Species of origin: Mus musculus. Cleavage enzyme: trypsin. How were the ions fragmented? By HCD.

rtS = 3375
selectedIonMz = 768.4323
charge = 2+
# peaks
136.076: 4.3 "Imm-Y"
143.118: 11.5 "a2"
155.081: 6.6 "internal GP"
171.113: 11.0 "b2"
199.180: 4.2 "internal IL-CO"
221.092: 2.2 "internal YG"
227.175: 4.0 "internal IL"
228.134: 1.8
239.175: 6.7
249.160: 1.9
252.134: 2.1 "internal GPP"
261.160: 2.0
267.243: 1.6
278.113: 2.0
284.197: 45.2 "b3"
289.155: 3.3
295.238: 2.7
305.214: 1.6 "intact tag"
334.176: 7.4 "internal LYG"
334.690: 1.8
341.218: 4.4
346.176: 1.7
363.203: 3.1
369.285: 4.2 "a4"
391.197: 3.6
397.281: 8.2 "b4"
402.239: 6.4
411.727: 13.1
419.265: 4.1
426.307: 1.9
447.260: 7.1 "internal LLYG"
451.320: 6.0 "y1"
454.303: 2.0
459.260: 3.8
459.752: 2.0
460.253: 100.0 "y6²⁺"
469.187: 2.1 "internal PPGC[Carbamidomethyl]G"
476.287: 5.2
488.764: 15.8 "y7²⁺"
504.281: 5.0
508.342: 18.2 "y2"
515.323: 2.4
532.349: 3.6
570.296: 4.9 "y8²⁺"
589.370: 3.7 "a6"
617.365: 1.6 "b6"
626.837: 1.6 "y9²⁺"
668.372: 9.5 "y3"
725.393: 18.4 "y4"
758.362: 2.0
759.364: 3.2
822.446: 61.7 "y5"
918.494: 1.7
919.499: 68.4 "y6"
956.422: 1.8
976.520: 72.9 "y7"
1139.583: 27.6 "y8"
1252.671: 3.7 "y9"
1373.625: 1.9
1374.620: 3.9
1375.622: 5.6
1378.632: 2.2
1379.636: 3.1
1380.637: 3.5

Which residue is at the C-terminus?
That is lysine (K).

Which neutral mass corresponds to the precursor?
It comes to 1534.850 Da, via (m/z − 1.00728) × 2.

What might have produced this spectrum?
GILLYGPPGC[Carbamidomethyl]GK[TMTpro]
Match confidence: 99%
Could also be: nothing close

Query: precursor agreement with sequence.
The error is -0.1 ppm, given a calculated m/z of 768.4324.

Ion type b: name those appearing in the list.
b2, b3, b4 and b6.

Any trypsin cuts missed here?
It has none.